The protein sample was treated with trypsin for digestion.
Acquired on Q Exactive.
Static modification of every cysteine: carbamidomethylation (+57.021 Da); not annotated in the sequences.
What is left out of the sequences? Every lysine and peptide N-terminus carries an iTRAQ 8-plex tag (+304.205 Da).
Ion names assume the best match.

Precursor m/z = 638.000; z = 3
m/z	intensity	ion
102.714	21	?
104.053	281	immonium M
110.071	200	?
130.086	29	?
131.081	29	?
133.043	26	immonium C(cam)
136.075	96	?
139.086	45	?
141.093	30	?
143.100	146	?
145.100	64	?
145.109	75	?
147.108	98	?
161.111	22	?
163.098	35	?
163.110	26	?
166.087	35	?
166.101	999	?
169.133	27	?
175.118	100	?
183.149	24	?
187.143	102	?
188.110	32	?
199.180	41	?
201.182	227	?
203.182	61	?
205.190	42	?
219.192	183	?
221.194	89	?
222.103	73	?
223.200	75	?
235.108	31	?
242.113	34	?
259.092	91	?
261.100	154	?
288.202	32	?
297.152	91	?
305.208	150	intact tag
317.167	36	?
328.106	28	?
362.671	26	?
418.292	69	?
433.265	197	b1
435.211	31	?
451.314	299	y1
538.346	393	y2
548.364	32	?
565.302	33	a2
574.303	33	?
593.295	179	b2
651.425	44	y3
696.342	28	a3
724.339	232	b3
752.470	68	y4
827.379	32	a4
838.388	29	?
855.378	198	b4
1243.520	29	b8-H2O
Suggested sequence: QCMMFSATLSK (0.99)
Theoretical neutral mass: 1910.9878 Da; Intensity explained: 37%; Cleavages seen: 8 of 10; Order not fixed by the main ion series: F5-A7